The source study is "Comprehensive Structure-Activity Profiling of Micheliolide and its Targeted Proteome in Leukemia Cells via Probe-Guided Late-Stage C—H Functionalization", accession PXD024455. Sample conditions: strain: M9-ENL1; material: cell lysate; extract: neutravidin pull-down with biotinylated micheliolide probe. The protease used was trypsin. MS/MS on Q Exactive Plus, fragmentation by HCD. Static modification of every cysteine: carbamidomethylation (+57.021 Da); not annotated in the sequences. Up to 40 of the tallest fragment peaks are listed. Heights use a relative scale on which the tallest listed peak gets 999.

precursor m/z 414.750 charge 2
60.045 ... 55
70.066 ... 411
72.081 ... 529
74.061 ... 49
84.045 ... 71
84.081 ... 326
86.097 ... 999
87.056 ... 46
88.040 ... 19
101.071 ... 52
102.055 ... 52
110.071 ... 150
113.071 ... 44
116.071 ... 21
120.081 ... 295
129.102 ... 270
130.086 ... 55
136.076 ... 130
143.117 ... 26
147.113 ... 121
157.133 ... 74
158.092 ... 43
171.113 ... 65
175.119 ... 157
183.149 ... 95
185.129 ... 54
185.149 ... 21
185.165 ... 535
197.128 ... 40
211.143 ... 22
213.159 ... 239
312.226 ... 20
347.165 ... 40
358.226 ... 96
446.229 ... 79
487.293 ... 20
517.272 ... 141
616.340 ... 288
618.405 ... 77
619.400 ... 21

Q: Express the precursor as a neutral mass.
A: A neutral mass of 827.485 Da follows from (m/z − 1.00728) × 2.

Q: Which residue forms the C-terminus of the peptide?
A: Arginine (R)

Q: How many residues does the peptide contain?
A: A total of 8 residues.

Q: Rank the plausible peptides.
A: VIVAVGDR - secure

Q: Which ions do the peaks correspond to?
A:
175.119  y1
347.165  y3
517.272  y5
616.340  y6
213.159  b2
312.226  b3
158.092  y1-NH3
185.165  a2
143.117  VA-CO internal
171.113  VA internal
72.081  V immonium
86.097  L/I immonium
88.040  D immonium